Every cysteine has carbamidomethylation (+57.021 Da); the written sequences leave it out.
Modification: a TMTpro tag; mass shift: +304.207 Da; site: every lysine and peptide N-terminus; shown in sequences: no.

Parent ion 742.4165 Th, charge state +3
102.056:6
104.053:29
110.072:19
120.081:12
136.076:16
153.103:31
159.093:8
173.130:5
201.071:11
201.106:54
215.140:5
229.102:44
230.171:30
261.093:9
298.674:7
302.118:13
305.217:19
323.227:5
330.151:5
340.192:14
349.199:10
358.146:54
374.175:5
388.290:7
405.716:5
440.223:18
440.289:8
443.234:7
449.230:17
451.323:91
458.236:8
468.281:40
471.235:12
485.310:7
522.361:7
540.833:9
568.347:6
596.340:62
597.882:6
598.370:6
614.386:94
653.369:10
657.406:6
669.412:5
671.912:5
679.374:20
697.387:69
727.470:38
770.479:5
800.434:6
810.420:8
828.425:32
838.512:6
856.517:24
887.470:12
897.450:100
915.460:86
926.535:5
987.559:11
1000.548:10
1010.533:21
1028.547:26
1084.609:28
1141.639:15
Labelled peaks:
102.056: imm E
104.053: imm M
136.076: imm Y
201.106: internal-PM-CO
229.102: internal-PM
261.093: internal-ME
305.217: whole tag
358.146: internal-PME
374.175: internal-MEL
440.289: a1
451.323: y1
468.281: b1
568.347: a2
596.340: b2
614.386: y2
679.374: b3-H2O
697.387: b3
727.470: y3
800.434: a4
810.420: b4-H2O
828.425: b4
838.512: y4-H2O
856.517: y4
887.470: a5
897.450: b5-H2O
915.460: b5
987.559: y5
1000.548: a6
1010.533: b6-H2O
1028.547: b6
1084.609: y6
1141.639: b7
Peptide candidates:
1. YQTMSILPMELYK (99%)
PTMs: only the fixed ones
Calculated monoisotopic mass: 2224.2133 Da
Intensity explained: 77%
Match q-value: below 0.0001
From protein: Ras/Rap GTPase-activating protein SynGAP (Syngap1, F6SEU4)
Protein positions: 406-418
Observed mass: 2224.228 Da
Order not fixed by the main ion series: none

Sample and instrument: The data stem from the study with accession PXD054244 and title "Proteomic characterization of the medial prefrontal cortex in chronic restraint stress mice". The sample derives from Mus musculus. Proteins were digested with trypsin. The experiment used Orbitrap Fusion Lumos as its mass spectrometer.